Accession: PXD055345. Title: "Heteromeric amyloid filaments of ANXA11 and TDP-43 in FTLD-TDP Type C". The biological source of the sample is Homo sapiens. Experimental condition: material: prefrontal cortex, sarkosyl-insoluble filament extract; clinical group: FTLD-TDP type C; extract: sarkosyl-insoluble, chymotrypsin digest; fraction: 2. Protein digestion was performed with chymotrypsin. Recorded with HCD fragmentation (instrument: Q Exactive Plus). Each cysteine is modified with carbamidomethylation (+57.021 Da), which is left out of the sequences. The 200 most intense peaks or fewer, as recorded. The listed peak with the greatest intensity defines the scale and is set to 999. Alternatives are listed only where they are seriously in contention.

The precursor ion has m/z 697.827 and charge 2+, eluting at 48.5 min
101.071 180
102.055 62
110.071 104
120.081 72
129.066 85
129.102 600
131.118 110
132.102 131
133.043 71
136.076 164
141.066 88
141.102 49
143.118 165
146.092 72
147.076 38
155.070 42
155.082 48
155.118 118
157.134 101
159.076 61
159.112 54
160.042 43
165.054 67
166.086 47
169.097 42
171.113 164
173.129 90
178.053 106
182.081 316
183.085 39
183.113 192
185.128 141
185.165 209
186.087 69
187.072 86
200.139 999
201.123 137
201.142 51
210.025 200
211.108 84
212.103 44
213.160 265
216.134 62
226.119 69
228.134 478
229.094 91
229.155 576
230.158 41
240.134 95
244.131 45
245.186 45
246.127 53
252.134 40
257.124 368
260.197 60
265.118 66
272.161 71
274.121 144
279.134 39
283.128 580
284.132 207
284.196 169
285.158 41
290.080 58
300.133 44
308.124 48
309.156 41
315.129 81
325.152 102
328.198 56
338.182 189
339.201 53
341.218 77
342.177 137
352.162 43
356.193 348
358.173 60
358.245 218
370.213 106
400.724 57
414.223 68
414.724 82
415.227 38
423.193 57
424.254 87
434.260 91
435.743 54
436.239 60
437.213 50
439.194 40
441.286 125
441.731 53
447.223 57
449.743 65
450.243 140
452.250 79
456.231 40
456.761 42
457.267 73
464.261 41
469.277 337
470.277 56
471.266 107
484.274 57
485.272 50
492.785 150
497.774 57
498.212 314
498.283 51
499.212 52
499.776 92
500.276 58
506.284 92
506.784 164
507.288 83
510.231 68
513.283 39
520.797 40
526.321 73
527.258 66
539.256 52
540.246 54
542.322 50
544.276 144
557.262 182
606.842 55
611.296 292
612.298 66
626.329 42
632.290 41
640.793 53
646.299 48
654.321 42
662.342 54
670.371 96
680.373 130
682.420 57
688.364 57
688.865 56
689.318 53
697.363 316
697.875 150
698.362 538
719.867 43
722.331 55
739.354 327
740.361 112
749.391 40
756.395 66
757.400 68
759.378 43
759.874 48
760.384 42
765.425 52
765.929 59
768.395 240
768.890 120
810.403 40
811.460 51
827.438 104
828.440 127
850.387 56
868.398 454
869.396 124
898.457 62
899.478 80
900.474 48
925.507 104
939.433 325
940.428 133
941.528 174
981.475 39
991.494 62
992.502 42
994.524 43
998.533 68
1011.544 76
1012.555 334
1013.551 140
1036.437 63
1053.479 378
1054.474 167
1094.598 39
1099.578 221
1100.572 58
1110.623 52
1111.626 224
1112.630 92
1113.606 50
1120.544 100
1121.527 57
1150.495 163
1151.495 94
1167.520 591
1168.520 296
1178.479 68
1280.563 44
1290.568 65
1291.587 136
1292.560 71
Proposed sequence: NLNNAEQLCRY, secure, 99%
Chemical formula: C57H91N19O20S
Matched intensity: 30%
Bonds covered: 9 of 10
Taxon: Homo sapiens
Observed mass: 1393.639 Da
Stretches of unproven order: N1-L2
Peak annotations: immonium Q = 101.071 | immonium E = 102.055 | immonium C(cam) = 133.043 | immonium Y = 136.076 | y1+ = 182.081 | y1+ isotope = 183.085 | a2+ = 200.139 | a2+ isotope = 201.142 | b2-NH3+ = 211.108 | b2+ = 228.134 | internal NNA = 300.133 | internal NAE = 315.129 | b3-NH3+ = 325.152 | y2+ = 338.182 | b3+ = 342.177 | b4-NH3+ = 439.194 | y3+ = 498.212 | y3+ isotope = 499.212 | b5-NH3+ = 510.231 | b5+ = 527.258 | y4+ = 611.296 | y4+ isotope = 612.298 | y10-NH3++ = 632.290 | p-NH3++ = 689.318 | y5-NH3+ = 722.331 | y5+ = 739.354 | y5+ isotope = 740.361 | y6-H2O+ = 850.387 | y6+ = 868.398 | y6+ isotope = 869.396 | y7+ = 939.433 | y7+ isotope = 940.428 | y8+ = 1053.479 | y8+ isotope = 1054.474 | y9-NH3+ = 1150.495 | y9-NH3+ isotope = 1151.495 | y9+ = 1167.520 | y9+ isotope = 1168.520